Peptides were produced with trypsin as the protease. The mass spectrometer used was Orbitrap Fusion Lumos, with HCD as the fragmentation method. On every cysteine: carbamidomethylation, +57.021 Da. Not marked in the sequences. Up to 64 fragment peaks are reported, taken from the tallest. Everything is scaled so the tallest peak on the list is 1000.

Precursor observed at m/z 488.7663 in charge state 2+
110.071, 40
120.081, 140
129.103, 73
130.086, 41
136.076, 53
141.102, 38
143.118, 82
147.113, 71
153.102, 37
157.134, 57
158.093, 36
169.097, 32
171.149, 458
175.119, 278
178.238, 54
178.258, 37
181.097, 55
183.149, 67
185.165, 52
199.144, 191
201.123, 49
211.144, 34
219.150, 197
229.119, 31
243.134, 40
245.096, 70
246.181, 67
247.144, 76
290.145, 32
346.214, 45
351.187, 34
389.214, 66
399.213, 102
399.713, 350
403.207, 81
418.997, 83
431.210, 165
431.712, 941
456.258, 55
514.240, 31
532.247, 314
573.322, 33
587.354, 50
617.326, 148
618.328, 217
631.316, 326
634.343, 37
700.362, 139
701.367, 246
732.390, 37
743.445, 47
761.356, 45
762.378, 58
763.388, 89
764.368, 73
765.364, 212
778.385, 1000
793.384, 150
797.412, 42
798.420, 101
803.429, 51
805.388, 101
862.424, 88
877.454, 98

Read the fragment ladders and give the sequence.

The precursor has m/z 488.7663 and charge 2+, which gives a neutral mass of 975.518 Da.

y ladder (C-terminus first), start = water + proton (19.018):
y1 175.119: +156.101 = R
y3 403.207: +228.088 = possibly M + P, or N + N
y4 532.247: +129.040 = E
y5 631.316: +99.069 = V
y6 778.385: +147.069 = F
y7 877.454: +99.069 = V
End of the y ladder to MH+: 99.07 = V

Reading from the N-terminal end, the b series starts at a proton (1.007):
b2 199.144: +198.137 = tentatively V + V
b3 346.214: +147.070 = F

These steps get as far as VVFVE[228.088]R, leaving the gaps open.

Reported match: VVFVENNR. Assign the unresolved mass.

NN accounts for the 228.088 gap (calc. 228.086).
Whole peptide: calculated 975.514 Da, measured 975.518.

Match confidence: secure, 99%
Ion assignments: imm. F at 120.081; y1-NH3 at 158.093; a2 at 171.149; y1 at 175.119; b2 at 199.144; b3 at 346.214; y3 at 403.207; y4-H2O at 514.240; y4 at 532.247; y5 at 631.316; y6-NH3 at 761.356; y6 at 778.385; y7 at 877.454